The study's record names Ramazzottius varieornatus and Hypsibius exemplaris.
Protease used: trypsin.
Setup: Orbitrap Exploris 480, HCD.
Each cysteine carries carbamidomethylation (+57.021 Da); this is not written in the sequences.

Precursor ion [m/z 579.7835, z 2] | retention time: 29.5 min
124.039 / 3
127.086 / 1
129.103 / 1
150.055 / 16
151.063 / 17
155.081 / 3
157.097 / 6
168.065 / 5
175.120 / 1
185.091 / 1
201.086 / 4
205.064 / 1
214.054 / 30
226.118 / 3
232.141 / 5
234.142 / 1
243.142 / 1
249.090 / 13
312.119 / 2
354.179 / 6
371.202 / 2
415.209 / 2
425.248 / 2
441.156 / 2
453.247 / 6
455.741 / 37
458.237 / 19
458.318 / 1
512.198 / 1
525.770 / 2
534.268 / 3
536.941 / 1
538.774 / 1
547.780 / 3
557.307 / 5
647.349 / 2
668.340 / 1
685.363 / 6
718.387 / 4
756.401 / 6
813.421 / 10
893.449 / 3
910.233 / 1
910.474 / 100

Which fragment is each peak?
175.120 is y1, 232.141 is y2, 458.237 is y4, 557.307 is y5, 685.363 is y6, 756.401 is y7, 813.421 is y8, 910.474 is y9, 455.741 is y9(2+), 249.090 is b2, 668.340 is y6-NH3, 893.449 is y9-NH3, 185.091 is b2-CH4SO, 547.780 is precursor-CH4SO(2+), 127.086 is int. PG-CO, 155.081 is int. PG, 226.118 is int. PGA, 354.179 is int. PGAQ, 453.247 is int. PGAQV

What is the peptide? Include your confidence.
TM[+15.9949]PGAQVPEGR
Confidence: 99%

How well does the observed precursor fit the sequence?
Theory gives m/z 579.7822; the error is then +2.2 ppm.

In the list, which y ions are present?
y1, y2, y4, y5, y6, y7, y8 and y9.

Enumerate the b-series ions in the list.
b2.